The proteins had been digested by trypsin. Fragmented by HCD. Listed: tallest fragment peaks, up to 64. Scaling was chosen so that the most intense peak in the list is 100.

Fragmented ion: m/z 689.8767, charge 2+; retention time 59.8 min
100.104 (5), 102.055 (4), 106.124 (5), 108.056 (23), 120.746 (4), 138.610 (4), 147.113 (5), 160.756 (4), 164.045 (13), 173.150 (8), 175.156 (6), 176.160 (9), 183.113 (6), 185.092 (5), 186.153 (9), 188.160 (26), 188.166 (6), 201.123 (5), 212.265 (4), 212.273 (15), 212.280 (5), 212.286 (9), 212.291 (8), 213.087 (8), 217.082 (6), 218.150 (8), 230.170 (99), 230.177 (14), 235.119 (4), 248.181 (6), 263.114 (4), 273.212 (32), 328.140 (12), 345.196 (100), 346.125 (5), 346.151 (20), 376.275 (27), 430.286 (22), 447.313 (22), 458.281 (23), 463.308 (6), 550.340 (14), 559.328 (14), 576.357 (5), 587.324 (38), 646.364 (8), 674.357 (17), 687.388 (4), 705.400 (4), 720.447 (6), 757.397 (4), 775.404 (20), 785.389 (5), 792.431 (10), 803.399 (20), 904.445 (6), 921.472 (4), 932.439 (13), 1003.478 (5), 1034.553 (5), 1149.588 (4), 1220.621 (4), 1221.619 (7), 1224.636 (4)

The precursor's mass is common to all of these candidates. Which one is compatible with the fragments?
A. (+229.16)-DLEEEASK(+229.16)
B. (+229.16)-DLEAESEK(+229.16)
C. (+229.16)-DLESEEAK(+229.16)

The answer is (+229.16)-DLESEEAK(+229.16), option C. Matched fragment ions of the b and y series: 9 for A, 8 for B and 14 for C.

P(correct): 99%
Explained peaks:
345.20	b1
230.17	tag ion
587.32	b3
376.28	y1
458.28	b2
430.29	a2
447.31	y2
775.40	y5-NH3
803.40	b5
674.36	b4
559.33	a3
932.44	b6
792.43	y5
646.36	a4
904.45	y6-NH3
217.08	int ES
1034.55	y7
1003.48	b7
346.13	int ESE
785.39	b5-H2O
576.36	y3
102.06	immonium E
687.39	y4-H2O
705.40	y4
921.47	y6